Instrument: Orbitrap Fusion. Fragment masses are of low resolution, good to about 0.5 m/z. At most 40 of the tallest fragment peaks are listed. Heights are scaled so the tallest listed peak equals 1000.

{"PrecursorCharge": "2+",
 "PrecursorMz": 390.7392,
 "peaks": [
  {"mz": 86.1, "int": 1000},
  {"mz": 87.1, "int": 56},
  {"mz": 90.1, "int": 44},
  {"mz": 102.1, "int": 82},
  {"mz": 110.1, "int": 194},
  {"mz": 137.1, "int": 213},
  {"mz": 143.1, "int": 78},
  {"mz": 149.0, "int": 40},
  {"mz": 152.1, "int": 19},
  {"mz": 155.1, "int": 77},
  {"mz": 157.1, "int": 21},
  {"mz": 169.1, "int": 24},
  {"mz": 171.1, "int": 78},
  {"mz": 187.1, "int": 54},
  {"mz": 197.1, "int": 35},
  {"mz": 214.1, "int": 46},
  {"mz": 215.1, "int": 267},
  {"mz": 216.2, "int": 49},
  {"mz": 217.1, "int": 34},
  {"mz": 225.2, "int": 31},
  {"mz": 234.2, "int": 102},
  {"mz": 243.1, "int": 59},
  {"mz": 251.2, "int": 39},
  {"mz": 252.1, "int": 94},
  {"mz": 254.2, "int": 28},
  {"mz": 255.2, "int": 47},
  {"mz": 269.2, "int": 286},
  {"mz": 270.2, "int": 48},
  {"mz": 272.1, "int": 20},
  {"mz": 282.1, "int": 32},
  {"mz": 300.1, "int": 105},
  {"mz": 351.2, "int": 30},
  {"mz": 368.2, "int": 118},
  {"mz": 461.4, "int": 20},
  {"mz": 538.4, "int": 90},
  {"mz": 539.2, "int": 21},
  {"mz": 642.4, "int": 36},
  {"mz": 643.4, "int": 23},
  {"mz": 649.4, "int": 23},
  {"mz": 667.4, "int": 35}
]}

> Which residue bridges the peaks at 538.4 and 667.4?
Spacing 129.0 -> glutamate (E), residue mass 129.0.

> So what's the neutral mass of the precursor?
779.464 Da, obtained as 2 × (m/z − 1.00728).

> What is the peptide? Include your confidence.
{"LEGIVNK[Label:13C(6)15N(2)]": "very high"}

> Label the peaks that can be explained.
269.2 y2, 215.1 a2, 137.1 y1-18, 368.2 y3, 300.1 b3, 252.1 y2-17, 538.4 y5, 155.1 y1, 243.1 b2, 251.2 y2-18, 667.4 y6, 282.1 b3-18, 225.2 b2-18, 351.2 y3-17, 649.4 y6-18, 539.2 y5 isotope, 272.1 a3